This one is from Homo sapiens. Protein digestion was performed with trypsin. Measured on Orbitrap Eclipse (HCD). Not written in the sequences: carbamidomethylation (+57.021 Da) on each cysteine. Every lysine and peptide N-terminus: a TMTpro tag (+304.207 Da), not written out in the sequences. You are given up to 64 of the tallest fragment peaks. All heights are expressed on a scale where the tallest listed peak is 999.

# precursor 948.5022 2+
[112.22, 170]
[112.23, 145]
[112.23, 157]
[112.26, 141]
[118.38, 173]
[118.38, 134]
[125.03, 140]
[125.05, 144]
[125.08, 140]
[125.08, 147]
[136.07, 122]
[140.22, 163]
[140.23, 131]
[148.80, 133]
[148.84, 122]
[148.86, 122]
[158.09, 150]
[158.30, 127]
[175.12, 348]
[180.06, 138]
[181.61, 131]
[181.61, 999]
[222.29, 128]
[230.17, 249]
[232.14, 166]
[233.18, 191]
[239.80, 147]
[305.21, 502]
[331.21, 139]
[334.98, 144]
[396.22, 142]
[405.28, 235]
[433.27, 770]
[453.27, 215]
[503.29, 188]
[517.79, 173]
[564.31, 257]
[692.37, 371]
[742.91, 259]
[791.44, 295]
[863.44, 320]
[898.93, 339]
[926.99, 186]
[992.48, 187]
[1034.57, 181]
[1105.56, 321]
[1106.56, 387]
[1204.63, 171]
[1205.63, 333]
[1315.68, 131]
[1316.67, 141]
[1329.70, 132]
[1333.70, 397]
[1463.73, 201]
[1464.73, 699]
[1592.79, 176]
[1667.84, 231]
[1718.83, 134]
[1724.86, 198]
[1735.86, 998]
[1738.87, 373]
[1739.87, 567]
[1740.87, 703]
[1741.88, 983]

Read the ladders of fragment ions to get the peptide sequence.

Precursor m/z 948.5022, charge 2+, neutral mass 1894.990 Da.

The y ladder begins at 19.018 (water plus a proton) and is read from the C-terminus:
y1 175.12: +156.10 = R
y2 232.14: +57.02 = G
y3 331.21: +99.07 = V
y5 503.29: +172.08 = perhaps A + T (order unknown)
y? 863.44: +360.15 = an unread stretch
y? 992.48: +129.04 = E
y? 1105.56: +113.08 = L/I
y? 1204.63: +99.07 = V
y? 1463.73: +259.10 = perhaps C(+57.02) + V, or M + Q (order unknown)
From the last y ion up to MH+: 432.27 = Q with the terminal +304.21

Here is the b series, read from the N-terminus and starting from a proton (1.007):
b1 433.27: +432.26 = Q with the terminal +304.21
b2 564.31: +131.04 = M
b3 692.37: +128.06 = Q
b4 791.44: +99.07 = V

Together the steps give QMQVLE(360.15 Da)(172.08 Da)VGR, with each open stretch written as its mass. Mass does not tell L from I, so L stands for either.

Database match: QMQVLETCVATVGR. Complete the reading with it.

360.15 Da is TC[Carbamidomethyl]V, whose residues add up to 360.147.
172.08 Da is AT, whose residues add up to 172.085.
Peptide mass: 1894.993 Da (calculated).

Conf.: near certain
Assignments:
158.09 y1-NH3
175.12 y1
232.14 y2
305.21 cleaved tag
331.21 y3
405.28 a1
433.27 b1
503.29 y5
564.31 b2
692.37 b3
791.44 b4
863.44 y8
992.48 y9
1105.56 y10
1106.56 y10 iso1
1204.63 y11
1463.73 y13